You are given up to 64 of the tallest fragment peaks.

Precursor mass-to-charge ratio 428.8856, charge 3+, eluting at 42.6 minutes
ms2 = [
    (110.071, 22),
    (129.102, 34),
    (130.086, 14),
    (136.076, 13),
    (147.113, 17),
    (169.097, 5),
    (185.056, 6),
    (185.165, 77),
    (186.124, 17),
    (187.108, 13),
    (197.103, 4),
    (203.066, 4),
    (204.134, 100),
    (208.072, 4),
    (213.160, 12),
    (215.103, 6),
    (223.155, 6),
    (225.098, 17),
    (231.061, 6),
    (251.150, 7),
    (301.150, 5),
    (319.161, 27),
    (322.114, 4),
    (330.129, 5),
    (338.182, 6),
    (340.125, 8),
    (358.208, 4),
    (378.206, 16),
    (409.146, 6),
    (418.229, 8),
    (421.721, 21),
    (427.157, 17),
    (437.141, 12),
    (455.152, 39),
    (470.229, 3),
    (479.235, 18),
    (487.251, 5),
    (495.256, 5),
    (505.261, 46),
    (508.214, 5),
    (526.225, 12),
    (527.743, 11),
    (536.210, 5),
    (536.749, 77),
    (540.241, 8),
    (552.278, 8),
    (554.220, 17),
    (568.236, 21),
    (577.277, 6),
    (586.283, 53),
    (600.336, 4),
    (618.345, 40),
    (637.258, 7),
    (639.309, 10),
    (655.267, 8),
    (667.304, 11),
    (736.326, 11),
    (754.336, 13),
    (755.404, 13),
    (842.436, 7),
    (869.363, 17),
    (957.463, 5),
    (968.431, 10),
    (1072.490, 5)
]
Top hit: IVDDSHISVDGK
Probability: 99%
Precursor error: -0.6 ppm; Protein: Glyceraldehyde-3-phosphate dehydrogenase A, chloroplastic (GAPA, P50362); Position in protein: 97-108; Protein's organism: Chlamydomonas reinhardtii; Observed mass: 1283.635 Da; Order not fixed by the main ion series: none
Fragment assignments: 147.113 is y1; 204.134 is y2; 319.161 is y3; 418.229 is y4; 505.261 is y5; 618.345 is y6; 755.404 is y7; 378.206 is y7++; 842.436 is y8; 421.721 is y8++; 957.463 is y9; 479.235 is y9++; 1072.490 is y10; 536.749 is y10++; 586.283 is y11++; 213.160 is b2; 667.304 is b6; 129.102 is y1-H2O; 130.086 is y1-NH3; 186.124 is y2-H2O; 187.108 is y2-NH3; 301.150 is y3-H2O; 487.251 is y5-H2O; 600.336 is y6-H2O; 470.229 is y9-H2O++; 527.743 is y10-H2O++; 577.277 is y11-H2O++; 185.165 is a2; 639.309 is a6; 185.056 is int. DS-H2O; 197.103 is int. SH-CO; 203.066 is int. DS; 215.103 is int. VD; 223.155 is int. HI-CO; 225.098 is int. SH; 231.061 is int. DD; 251.150 is int. HI; 322.114 is int. DSH-H2O; 330.129 is int. VDD; 338.182 is int. SHI; 340.125 is int. DSH; 455.152 is int. DDSH; 110.071 is Imm-H

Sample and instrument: Source organism: Chlamydomonas reinhardtii. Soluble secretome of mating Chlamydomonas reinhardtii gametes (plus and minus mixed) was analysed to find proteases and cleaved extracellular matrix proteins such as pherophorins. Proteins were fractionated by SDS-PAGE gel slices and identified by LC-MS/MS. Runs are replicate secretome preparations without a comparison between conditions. The proteins were cleaved with trypsin. Acquired on Orbitrap Fusion.